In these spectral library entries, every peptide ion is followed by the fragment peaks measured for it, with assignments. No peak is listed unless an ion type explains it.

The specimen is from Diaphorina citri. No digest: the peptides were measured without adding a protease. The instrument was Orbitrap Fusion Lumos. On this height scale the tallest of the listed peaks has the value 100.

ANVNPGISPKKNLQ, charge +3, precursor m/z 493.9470
130.050, 6 (y1-NH3); 147.076, 17 (y1); 155.081, 10 (PG internal); 158.092, 5 (a2); 169.061, 16 (b2-NH3); 186.088, 45 (b2); 186.123, 12 (NV-CO internal); 201.123, 4 (IS internal); 212.103, 6 (NP internal); 214.119, 12 (NV internal);
226.155, 4 (PK internal); 260.161, 4 (y2); 268.166, 6 (PGI internal); 269.125, 5 (NPG internal); 285.155, 7 (b3); 355.198, 5 (PGIS internal); 407.743, 6 (y7++); 502.299, 5 (y4); 532.318, 5 (y10-H2O++); 532.812, 8 (y10-NH3++);
541.322, 100 (y10++); 589.833, 7 (y11-NH3++); 598.344, 29 (y11++); 647.878, 13 (y12++); 727.448, 17 (y6); 814.478, 21 (y7); 984.584, 7 (y9); 1081.638, 10 (y10)
ID confidence: high, 99%

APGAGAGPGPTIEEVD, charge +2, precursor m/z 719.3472
102.055, 22 (imm(E)); 134.045, 11 (y1); 169.097, 6 (b2); 201.123, 16 (EV-CO internal); 226.118, 6 (b3); 229.117, 7 (EV internal); 233.113, 44 (y2); 241.081, 10 (EE-H2O internal); 243.133, 13 (IE internal); 259.092, 39 (EE internal);
297.155, 8 (b4); 340.148, 7 (EEV-H2O internal); 354.177, 7 (b5); 358.160, 6 (EEV internal); 372.175, 13 (IEE internal); 425.213, 17 (b6); 482.235, 14 (b7); 570.277, 6 (PTIEE internal); 636.308, 17 (b9); 816.398, 32 (b11-H2O);
834.410, 54 (b11); 919.498, 6 (a12); 929.485, 16 (b12-H2O); 947.494, 66 (b12); 956.451, 6 (y9); 1013.467, 6 (y10); 1058.533, 7 (b13-H2O); 1059.538, 8 (b13-H2O iso1); 1076.536, 53 (b13); 1187.564, 14 (b14-H2O);
1205.577, 100 (b14)
ID confidence: fairly high, 95%

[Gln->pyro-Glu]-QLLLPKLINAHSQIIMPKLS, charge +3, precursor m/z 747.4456
104.053, 12 (imm(M)); 110.071, 40 (imm(H)); 197.129, 11 (a2); 201.123, 13 (y2-H2O); 219.133, 23 (y2); 338.207, 66 (b3); 347.228, 10 (y3); 357.197, 17 (MPK internal); 423.296, 18 (a4); 444.280, 67 (y4);
451.293, 22 (b4); 575.323, 20 (y5); 612.871, 12 (b11++); 656.398, 22 (b12++); 711.425, 26 (b13-H2O++); 711.918, 18 (b13-NH3++); 720.423, 75 (b13++); 741.773, 14 (p-NH3+++); 776.964, 100 (b14++); 833.508, 69 (b15++);
834.003, 79 (b15++ iso1); 895.524, 50 (y16++); 899.026, 34 (b16++); 899.529, 47 (b16++ iso1); 1016.575, 18 (y9)
ID confidence: high, 99%

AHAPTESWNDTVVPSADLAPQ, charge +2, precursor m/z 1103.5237
110.071, 2 (imm(H)); 130.049, 3 (y1-NH3); 147.076, 16 (y1); 169.096, 5 (AP internal); 187.071, 4 (AD internal); 227.102, 7 (y2-NH3); 244.128, 100 (y2); 280.140, 3 (b3); 315.165, 9 (y3); 371.154, 17 (PSAD internal);
484.236, 5 (PSADL internal); 543.277, 3 (y5); 555.276, 17 (PSADLA internal); 798.397, 7 (y8); 1192.505, 4 (b11-H2O); 1210.512, 4 (b11); 1291.568, 8 (b12-H2O); 1309.579, 17 (b12); 1380.655, 3 (a13); 1390.647, 4 (b13-H2O);
1408.645, 37 (b13)
ID confidence: high, 99%